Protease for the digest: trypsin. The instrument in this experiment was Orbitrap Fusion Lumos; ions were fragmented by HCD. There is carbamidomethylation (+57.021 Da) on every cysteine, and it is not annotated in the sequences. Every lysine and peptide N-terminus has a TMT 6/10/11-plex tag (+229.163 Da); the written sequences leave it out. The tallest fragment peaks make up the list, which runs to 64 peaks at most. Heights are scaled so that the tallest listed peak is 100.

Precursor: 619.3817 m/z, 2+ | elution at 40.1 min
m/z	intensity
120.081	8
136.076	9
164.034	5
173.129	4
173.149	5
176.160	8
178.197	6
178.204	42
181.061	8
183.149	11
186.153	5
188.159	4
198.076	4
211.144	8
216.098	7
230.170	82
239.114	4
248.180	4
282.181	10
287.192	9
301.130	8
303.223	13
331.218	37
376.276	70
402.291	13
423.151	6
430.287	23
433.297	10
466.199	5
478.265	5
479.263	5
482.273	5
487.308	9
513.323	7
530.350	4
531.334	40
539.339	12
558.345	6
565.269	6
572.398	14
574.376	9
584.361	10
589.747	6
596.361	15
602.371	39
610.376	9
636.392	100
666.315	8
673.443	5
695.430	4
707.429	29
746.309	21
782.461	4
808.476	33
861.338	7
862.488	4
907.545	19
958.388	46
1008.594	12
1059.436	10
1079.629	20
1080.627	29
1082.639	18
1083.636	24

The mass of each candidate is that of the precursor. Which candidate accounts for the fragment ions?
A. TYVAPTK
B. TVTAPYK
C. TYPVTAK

B: TVTAPYK.

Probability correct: 99%
What each peak is:
| m/z | ion |
|---|---|
| 136.076 | imm(Y) |
| 230.170 | tag ion |
| 303.223 | a1 |
| 331.218 | b1 |
| 376.276 | y1 |
| 402.291 | a2 |
| 430.287 | b2 |
| 513.323 | b3-H2O |
| 531.334 | b3 |
| 539.339 | y2 |
| 574.376 | a4 |
| 584.361 | b4-H2O |
| 602.371 | b4 |
| 610.376 | p-H2O(2+) |
| 636.392 | y3 |
| 707.429 | y4 |
| 808.476 | y5 |
| 862.488 | b6 |
| 907.545 | y6 |